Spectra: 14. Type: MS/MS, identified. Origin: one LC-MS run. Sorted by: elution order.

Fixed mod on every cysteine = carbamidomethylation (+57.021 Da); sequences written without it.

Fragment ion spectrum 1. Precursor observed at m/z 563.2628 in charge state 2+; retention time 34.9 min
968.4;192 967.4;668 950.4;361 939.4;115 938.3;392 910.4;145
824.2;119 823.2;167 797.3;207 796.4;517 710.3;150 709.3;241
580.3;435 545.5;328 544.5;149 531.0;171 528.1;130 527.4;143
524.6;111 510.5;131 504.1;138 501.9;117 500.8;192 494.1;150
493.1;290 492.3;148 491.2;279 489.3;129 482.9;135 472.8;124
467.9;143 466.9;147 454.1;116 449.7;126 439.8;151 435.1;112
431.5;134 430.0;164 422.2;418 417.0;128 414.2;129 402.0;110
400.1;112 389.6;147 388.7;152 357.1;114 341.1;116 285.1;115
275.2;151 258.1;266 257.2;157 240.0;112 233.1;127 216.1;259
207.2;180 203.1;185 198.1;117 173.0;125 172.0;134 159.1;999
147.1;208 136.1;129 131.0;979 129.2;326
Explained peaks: 147.1 y(1), 275.2 y(2), 422.2 y(3), 493.1 y(4), 580.3 y(5), 709.3 y(6), 796.4 y(7), 910.4 y(8), 967.4 y(9), 159.1 b(2), 216.1 b(3), 129.2 y(1)-H2O, 257.2 y(2)-H2O, 258.1 y(2)-NH3, 950.4 y(9)-NH3, 198.1 b(3)-H2O, 528.1 b(6)-H2O, 131.0 a(2), 797.3 y(7) iso1, 968.4 y(9) iso1
Top hit: SAGNSESAFQK
Assignment confidence: 0.99
Error: +1.1 ppm
Species: Solanum lycopersicum
Neutral mass: 1124.511 Da
Residues whose order the peaks leave open: S1-A2

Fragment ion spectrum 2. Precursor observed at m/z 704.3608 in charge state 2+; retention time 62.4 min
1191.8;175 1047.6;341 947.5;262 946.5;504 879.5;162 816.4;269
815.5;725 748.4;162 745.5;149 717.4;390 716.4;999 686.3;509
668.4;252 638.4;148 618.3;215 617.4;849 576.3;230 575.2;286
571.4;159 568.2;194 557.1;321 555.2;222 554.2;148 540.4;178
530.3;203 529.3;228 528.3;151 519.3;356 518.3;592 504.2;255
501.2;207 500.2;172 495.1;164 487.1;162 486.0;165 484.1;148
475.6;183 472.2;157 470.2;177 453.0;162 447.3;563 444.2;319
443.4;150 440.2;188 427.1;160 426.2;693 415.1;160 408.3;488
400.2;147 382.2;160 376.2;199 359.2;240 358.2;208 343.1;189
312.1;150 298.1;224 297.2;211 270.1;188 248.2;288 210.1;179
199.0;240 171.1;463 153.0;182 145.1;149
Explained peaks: 248.2 y(2), 376.2 y(3), 447.3 y(4), 518.3 y(5), 617.4 y(6), 716.4 y(7), 815.5 y(8), 408.3 y(8)++, 946.5 y(9), 1047.6 y(10), 1191.8 y(12), 358.2 y(3)-H2O, 359.2 y(3)-NH3, 500.2 y(5)-H2O, 501.2 y(5)-NH3, 343.1 b(4)-H2O, 444.2 b(5)-H2O, 575.2 b(6)-H2O, 618.3 y(6) iso1, 717.4 y(7) iso1, 816.4 y(8) iso1, 947.5 y(9) iso1
Top hit: ESGSTMVVVAAQTK
Assignment confidence: 0.99
Error: -0.3 ppm
Species: Solanum lycopersicum
Neutral mass: 1406.707 Da
Residues whose order the peaks leave open: E1-S2, G3-S4, T13-K14

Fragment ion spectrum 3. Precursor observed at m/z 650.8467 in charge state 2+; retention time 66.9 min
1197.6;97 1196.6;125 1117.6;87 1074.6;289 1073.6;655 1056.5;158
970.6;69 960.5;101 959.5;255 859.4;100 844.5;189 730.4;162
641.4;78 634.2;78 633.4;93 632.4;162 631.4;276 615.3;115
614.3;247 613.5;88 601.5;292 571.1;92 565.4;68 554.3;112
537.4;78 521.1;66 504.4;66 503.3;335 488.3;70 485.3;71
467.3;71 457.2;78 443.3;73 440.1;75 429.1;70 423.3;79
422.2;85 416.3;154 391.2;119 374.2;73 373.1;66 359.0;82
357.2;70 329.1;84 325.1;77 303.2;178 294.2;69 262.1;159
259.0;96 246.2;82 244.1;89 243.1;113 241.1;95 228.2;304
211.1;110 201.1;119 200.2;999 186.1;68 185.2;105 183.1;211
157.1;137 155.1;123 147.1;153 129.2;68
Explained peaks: 147.1 y(1), 246.2 y(2), 303.2 y(3), 416.3 y(4), 503.3 y(5), 631.4 y(6), 730.4 y(7), 844.5 y(8), 959.5 y(9), 1073.6 y(10), 537.4 y(10)++, 457.2 b(4), 571.1 b(5), 129.2 y(1)-H2O, 485.3 y(5)-H2O, 614.3 y(6)-NH3, 1056.5 y(10)-NH3, 211.1 b(2)-NH3, 325.1 b(3)-NH3, 440.1 b(4)-NH3, 554.3 b(5)-NH3, 200.2 a(2), 429.1 a(4), 970.6 a(9), 228.2 b(2) or y(2)-H2O, 504.4 y(5) iso1, 615.3 y(6)-NH3 iso1, 960.5 y(9) iso1, 1074.6 y(10) iso1
Top hit: NLNDNVQSLGVK
Assignment confidence: 0.99
Error: +0.4 ppm
Species: Solanum lycopersicum
Neutral mass: 1299.679 Da
Residues whose order the peaks leave open: N1-L2

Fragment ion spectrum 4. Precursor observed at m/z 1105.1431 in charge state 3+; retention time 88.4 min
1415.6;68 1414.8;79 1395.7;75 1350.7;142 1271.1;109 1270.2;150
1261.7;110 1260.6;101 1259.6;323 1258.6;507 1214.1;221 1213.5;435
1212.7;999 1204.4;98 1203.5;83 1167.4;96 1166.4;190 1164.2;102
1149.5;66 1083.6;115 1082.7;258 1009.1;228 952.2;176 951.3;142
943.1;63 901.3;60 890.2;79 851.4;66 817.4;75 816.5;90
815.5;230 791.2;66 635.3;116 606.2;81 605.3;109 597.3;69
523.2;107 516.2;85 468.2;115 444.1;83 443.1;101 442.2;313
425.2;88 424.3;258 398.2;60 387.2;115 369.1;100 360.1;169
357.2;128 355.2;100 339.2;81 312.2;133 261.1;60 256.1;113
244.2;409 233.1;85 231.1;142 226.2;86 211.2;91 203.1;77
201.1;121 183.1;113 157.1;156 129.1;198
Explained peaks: 244.2 y(2), 442.2 y(4), 605.3 y(5), 815.5 y(7), 1258.6 y(11), 1395.7 y(12), 901.3 y(16)++, 1009.1 y(18)++, 1082.7 y(19)++, 1164.2 y(20)++, 1212.7 y(21)++, 1270.2 y(22)++, 1414.8 y(24)++, 157.1 b(2), 256.1 b(3), 357.2 b(4), 890.2 b(8), 226.2 y(2)-H2O, 424.3 y(4)-H2O, 1203.5 y(21)-H2O++, 339.2 b(4)-H2O, 468.2 b(5)-H2O, 597.3 b(6)-H2O, 443.1 y(4) iso1, 816.5 y(7) iso1, 1259.6 y(11) iso1
Top hit: GVVTEECDPYFDTTGCSHPGCEPLYPTPK
Assignment confidence: 0.99
Error: +0.8 ppm
Species: Solanum lycopersicum
Neutral mass: 3312.407 Da
Residues whose order the peaks leave open: G1-V2, E6-C7, D12-T13, T14-S17, P19-E22, P23-L24, P26-T27, P28-K29

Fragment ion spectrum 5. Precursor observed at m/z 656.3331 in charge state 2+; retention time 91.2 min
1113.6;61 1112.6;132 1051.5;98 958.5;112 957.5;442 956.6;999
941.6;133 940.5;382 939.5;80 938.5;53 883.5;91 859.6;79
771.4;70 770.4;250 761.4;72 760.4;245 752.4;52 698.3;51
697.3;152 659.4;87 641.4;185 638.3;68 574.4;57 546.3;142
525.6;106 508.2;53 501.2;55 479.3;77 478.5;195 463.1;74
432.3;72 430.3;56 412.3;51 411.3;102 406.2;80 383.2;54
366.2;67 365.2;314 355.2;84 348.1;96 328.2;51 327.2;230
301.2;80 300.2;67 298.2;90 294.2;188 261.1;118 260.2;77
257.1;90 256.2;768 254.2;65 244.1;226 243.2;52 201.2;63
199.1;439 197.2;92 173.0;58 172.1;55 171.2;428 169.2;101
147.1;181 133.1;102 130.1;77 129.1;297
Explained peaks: 147.1 y(1), 294.2 y(2), 365.2 y(3), 641.4 y(5), 770.4 y(6), 883.5 y(7), 940.5 y(8), 129.1 b(2), 244.1 b(3), 348.1 y(3)-NH3, 752.4 y(6)-H2O, 1051.5 y(9)-NH3, 355.2 b(4)-NH3, 411.3 b(5)-H2O, 366.2 y(3) iso1, 771.4 y(6) iso1, 941.6 y(8) iso1
Top hit: AGDQGLEYIAFK
Assignment confidence: 0.99
Error: +0.7 ppm
Species: Solanum lycopersicum
Neutral mass: 1310.652 Da
Residues whose order the peaks leave open: A1-G2, Y8-I9

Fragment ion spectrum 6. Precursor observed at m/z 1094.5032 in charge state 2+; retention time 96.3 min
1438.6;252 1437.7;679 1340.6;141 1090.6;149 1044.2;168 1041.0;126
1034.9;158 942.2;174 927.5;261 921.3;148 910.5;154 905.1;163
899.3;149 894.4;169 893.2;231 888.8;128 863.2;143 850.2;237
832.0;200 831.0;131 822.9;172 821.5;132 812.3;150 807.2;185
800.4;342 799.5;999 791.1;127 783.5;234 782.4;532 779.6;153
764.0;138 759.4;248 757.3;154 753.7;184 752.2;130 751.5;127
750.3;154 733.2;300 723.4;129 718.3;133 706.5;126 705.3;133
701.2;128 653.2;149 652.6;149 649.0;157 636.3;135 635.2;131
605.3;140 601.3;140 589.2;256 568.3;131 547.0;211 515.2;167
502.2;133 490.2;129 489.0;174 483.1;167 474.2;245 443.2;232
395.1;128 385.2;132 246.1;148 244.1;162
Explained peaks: 246.1 y(2), 474.2 y(4), 589.2 y(5), 799.5 y(7), 927.5 y(8), 1090.6 y(9), 1340.6 y(11), 1437.7 y(12), 782.4 y(7)-NH3, 910.5 y(8)-NH3, 733.2 b(7)-H2O, 723.4 a(7), 783.5 y(7)-NH3 iso1, 800.4 y(7) iso1, 1438.6 y(12) iso1
Top hit: FDSGTGWPSYYQPIDNNVK
Assignment confidence: 0.99
Error: +0.4 ppm
Species: Solanum lycopersicum
Neutral mass: 2186.992 Da
Residues whose order the peaks leave open: F1-W7, S9-Y10, P13-I14, V18-K19

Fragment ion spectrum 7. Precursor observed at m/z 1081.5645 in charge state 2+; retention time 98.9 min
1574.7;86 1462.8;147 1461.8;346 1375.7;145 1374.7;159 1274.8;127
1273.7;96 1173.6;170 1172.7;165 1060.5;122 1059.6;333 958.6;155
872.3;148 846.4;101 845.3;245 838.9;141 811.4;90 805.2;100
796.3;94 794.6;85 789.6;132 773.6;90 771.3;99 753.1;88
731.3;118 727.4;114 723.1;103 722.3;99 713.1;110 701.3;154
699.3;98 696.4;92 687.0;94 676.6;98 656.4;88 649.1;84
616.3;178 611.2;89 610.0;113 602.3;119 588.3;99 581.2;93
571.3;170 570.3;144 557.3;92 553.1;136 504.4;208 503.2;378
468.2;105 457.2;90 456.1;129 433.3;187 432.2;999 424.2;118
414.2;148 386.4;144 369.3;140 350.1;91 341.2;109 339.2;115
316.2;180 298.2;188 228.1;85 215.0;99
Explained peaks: 432.2 y(4), 503.2 y(5), 616.3 y(6), 731.3 y(7), 958.6 y(9), 1059.6 y(10), 1172.7 y(11), 1273.7 y(12), 1374.7 y(13), 1461.8 y(14), 1574.7 y(15), 215.0 b(2), 316.2 b(3), 588.3 b(6), 701.3 b(7), 414.2 y(4)-H2O, 298.2 b(3)-H2O, 369.3 b(4)-H2O, 456.1 b(5)-H2O, 570.3 b(6)-H2O, 571.3 b(6)-NH3, 771.3 b(8)-NH3, 433.3 y(4) iso1, 1060.5 y(10) iso1, 1375.7 y(13) iso1, 1462.8 y(14) iso1
Top hit: VDTASNISTTLTLNDIAPSTK
Assignment confidence: 0.99
Error: +1.4 ppm
Species: Solanum lycopersicum
Neutral mass: 2161.114 Da
Residues whose order the peaks leave open: V1-D2, A4-N6, L13-N14, P18-K21

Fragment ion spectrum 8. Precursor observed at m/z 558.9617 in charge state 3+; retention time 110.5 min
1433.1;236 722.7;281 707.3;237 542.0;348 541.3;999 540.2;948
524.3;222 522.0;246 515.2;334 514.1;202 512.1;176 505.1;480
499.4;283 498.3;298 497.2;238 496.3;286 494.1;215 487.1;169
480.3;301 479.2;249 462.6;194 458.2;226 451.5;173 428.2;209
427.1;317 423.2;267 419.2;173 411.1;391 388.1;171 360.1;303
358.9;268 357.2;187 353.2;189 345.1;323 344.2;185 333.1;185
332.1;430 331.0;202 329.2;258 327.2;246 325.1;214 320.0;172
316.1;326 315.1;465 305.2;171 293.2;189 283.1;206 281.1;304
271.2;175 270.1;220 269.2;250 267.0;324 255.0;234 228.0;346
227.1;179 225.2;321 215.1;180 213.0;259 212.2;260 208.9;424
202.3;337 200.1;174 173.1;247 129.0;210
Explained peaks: 332.1 y(3), 479.2 y(4), 707.3 y(6), 315.1 b(3), 129.0 y(1)-H2O, 411.1 b(4)-H2O, 524.3 b(5)-H2O
Top hit: SNINLPETVDLFGQK
Assignment confidence: 0.90
Error: +0.5 ppm
Species: Solanum lycopersicum
Neutral mass: 1673.863 Da
Residues whose order the peaks leave open: S1-I3, N4-V9, D10-L11, G13-K15

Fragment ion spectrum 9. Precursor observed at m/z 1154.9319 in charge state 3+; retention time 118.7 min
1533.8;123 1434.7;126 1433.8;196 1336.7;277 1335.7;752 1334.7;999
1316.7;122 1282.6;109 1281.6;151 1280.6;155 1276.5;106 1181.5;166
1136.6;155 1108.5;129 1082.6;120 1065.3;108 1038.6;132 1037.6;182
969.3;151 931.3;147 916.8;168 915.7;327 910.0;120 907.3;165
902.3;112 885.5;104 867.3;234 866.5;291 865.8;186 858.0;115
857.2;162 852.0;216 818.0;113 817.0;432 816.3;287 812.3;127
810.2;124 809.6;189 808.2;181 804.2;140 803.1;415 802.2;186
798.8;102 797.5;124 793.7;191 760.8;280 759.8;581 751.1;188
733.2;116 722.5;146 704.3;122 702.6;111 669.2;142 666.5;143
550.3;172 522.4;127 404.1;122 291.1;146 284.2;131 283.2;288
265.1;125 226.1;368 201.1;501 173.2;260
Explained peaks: 291.1 y(3), 404.1 y(4), 666.5 y(6), 1037.6 y(10), 1136.6 y(11), 1334.7 y(13), 1433.8 y(14), 931.3 y(18)++, 1533.8 y(31)++, 201.1 b(2), 852.0 b(18)++, 1065.3 b(22)++, 1316.7 y(13)-H2O, 173.2 a(2), 1038.6 y(10) iso1, 1335.7 y(13) iso1, 1434.7 y(14) iso1
Top hit: SLVPQGPAVGDVDGDGHTDIVVPTVSGNIYVLSGK
Assignment confidence: 0.90
Error: +1.7 ppm
Species: Solanum lycopersicum
Neutral mass: 3461.774 Da
Residues whose order the peaks leave open: S1-L2, V3-P4, Q5-H17, D19-V21, P23-T24, S26-I29, Y30-V31, S33-K35

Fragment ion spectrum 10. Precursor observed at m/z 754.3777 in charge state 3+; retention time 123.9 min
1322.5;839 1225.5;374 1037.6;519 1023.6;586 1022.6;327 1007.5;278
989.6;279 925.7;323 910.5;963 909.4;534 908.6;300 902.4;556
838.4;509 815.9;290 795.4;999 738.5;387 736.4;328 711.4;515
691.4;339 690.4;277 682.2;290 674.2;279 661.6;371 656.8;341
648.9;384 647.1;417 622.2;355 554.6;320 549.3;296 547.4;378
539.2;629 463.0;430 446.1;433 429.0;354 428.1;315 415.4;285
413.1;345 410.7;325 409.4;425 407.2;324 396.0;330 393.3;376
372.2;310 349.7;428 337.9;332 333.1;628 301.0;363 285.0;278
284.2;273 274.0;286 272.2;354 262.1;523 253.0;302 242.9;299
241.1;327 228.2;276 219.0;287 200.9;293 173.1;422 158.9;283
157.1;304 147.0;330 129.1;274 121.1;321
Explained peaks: 147.0 y(1), 262.1 y(2), 333.1 y(3), 446.1 y(4), 795.4 y(7), 1037.6 y(9), 1322.5 y(12), 661.6 y(12)++, 691.4 b(7), 838.4 b(8), 129.1 y(1)-H2O, 674.2 b(7)-NH3, 547.4 b(11)-H2O++, 908.6 b(17)++ or y(8)
Top hit: QPLSPPAM[Oxidation]TGDLEIFMALADK
Assignment confidence: 0.99
Error: -0.3 ppm
Species: Solanum lycopersicum
Neutral mass: 2260.111 Da
Residues whose order the peaks leave open: Q1-A7, G10-L12, E13-I14, F15-A17

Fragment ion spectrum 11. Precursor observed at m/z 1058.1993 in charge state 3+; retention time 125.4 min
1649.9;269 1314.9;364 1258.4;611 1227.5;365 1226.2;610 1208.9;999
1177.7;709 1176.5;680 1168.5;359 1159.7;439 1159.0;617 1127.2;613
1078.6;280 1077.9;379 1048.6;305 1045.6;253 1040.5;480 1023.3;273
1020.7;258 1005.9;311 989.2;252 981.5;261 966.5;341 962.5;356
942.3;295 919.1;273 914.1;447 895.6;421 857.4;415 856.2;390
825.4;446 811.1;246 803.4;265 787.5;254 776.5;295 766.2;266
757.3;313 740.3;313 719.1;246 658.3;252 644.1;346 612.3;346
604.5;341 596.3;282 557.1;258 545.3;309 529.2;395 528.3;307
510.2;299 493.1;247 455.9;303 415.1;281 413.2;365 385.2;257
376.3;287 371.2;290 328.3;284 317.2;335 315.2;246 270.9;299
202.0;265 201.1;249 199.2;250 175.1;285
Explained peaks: 175.1 y(1), 1048.6 y(8), 1176.5 y(9), 857.4 y(14)++, 914.1 y(15)++, 1077.9 y(18)++, 719.1 y(18)+++, 1159.0 y(19)++, 1208.9 y(20)++, 1258.4 y(21)++, 1314.9 y(22)++, 545.3 b(5), 658.3 b(6), 757.3 b(7), 510.2 b(9)++, 1127.2 b(20)++, 201.1 a(2), 315.2 a(3), 1020.7 y(26)+++ or y(17)++
Top hit: IDNSDLVVYLVDISTSFDKQEDIQLM[Oxidation]R
Assignment confidence: 0.90
Error: +3.6 ppm
Species: Solanum lycopersicum
Neutral mass: 3171.576 Da
Residues whose order the peaks leave open: I1-D5, L10-D12, S14-D18, E21-M26

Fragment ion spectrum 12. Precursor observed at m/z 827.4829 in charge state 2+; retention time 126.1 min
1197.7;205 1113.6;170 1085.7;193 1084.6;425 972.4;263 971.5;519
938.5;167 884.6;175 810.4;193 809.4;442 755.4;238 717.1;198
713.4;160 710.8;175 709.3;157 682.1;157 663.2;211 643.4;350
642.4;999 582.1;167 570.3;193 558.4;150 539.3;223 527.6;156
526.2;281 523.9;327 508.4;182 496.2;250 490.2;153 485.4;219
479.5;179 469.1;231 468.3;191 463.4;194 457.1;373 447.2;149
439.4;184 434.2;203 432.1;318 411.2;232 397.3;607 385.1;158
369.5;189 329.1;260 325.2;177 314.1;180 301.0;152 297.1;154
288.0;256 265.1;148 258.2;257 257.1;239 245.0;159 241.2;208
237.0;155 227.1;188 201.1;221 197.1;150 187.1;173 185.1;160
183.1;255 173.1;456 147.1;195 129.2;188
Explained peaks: 147.1 y(1), 432.1 y(3), 642.4 y(5), 755.4 y(6), 971.5 y(8), 1084.6 y(9), 1197.7 y(10), 201.1 b(2), 329.1 b(3), 457.1 b(4), 570.3 b(5), 183.1 b(2)-H2O, 173.1 a(2), 643.4 y(5) iso1, 972.4 y(8) iso1, 1085.7 y(9) iso1
Top hit: SLQQLLSEIPLWVK
Assignment confidence: 0.99
Error: +0.7 ppm
Neutral mass: 1652.951 Da
Residues whose order the peaks leave open: S1-L2, S7-E8, P10-L11, W12-V13

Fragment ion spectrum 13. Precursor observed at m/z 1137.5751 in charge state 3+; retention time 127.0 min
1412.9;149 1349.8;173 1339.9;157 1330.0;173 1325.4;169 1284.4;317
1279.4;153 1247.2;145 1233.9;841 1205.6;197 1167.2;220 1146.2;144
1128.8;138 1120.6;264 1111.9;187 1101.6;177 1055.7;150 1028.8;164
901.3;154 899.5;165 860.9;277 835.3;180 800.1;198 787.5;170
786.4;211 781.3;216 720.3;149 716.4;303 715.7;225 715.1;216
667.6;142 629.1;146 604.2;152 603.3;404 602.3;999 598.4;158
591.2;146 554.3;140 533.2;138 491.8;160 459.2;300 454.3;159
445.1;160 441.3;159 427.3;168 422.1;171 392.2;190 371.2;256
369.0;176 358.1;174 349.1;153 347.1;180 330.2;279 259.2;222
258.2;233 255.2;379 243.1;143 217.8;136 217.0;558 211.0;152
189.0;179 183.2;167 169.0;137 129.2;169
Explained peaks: 392.2 y(4), 602.3 y(6), 786.4 y(8), 899.5 y(9), 1111.9 y(20)++, 1233.9 y(22)++, 1284.4 y(23)++, 1412.9 y(25)++, 217.0 b(2), 330.2 b(3), 459.2 b(4), 716.4 b(6), 129.2 y(1)-H2O, 189.0 a(2), 603.3 y(6) iso1
Top hit: SELEQEQTPFLTLDMVDKFMELALPIGSTK
Assignment confidence: 0.90
Error: -0.1 ppm
Neutral mass: 3409.703 Da
Residues whose order the peaks leave open: S1-E2, P9-F10, L11-E21, A23-L24, P25-I26, G27-K30

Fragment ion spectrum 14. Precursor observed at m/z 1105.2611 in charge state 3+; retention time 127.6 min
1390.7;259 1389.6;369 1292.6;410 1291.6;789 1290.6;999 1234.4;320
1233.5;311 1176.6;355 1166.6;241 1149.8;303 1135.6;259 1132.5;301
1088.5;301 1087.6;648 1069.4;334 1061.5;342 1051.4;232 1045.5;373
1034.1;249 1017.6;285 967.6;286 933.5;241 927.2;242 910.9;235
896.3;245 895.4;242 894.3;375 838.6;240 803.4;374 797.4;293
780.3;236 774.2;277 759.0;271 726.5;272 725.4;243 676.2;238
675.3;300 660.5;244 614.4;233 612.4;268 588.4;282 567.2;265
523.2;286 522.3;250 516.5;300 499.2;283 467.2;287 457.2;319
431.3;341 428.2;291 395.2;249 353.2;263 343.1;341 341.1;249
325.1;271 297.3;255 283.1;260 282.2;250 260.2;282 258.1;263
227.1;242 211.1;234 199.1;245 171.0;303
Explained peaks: 343.1 y(3), 457.2 y(4), 675.3 y(6), 803.4 y(8), 1176.6 y(11), 1233.5 y(12), 1290.6 y(13), 1389.6 y(14), 258.1 b(3), 1069.4 b(23)++, 325.1 y(3)-H2O, 1061.5 y(10)-H2O, 428.2 b(5)-H2O, 612.4 b(7)-H2O, 1291.6 y(13) iso1, 1390.7 y(14) iso1
Top hit: GSLSTIAPLAIAFILGANTLVGGPFEGASMNPAR
Assignment confidence: 0.90
Error: +2.2 ppm
Species: Solanum lycopersicum
Neutral mass: 3312.761 Da
Residues whose order the peaks leave open: G1-L3, S4-L20, P24-E26, G27-A28, S29-M30, P32-R34

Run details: Sample from Solanum lycopersicum. Plastoglobules were isolated from chloroplasts of mature green tomato fruit and chromoplasts of ripe red fruit. Their proteomes were compared to test whether chromoplast plastoglobules act as a carotenoid biosynthesis platform. Two independent biological replicates were analysed per plastid type. Plastoglobules isolated by sucrose gradient flotation, acetone precipitated, miST digestion with LysC/trypsin, SCX cleanup, nanoLC-MS/MS on Orbitrap Exploris 480. The sample: strain: Micro-Tom; material: fruit plastoglobules. Protein digestion was performed with trypsin. The instrument used was Orbitrap Exploris 480. Fragment tolerance: 0.5 m/z.